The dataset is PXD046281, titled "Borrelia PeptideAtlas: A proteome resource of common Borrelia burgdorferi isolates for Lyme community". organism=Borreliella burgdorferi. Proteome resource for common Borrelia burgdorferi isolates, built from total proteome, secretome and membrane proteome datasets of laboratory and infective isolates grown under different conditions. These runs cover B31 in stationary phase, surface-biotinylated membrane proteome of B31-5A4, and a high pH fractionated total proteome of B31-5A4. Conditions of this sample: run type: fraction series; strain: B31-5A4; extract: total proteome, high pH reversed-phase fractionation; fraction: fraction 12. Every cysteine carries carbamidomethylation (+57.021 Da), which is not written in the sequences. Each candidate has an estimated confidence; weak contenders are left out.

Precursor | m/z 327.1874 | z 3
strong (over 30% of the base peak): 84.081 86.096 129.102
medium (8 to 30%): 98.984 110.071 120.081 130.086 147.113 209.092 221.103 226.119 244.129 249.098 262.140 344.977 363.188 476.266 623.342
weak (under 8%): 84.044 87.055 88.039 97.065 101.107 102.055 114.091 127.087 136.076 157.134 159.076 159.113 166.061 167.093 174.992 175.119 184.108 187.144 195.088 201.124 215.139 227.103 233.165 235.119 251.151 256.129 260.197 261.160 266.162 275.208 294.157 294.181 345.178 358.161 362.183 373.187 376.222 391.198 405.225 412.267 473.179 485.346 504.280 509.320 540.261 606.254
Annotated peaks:
147.113: y1
244.129: b2
391.198: b3
504.280: b4
129.102: y1-H2O
130.086: y1-NH3
226.119: b2-H2O
227.103: b2-NH3
373.187: b3-H2O
101.107: a1
84.044: immonium E-H2O
84.081: immonium K-NH3
86.096: immonium L/I
102.055: immonium E
120.081: immonium F
Likeliest peptide: KN[Deamidated]FLEISK (95%)
Modifications: deamidation on N2
Elemental formula: C45H74N10O14
Calculated monoisotopic mass: 978.5386 Da
Matched intensity: 55%
Bond coverage: 4 of 7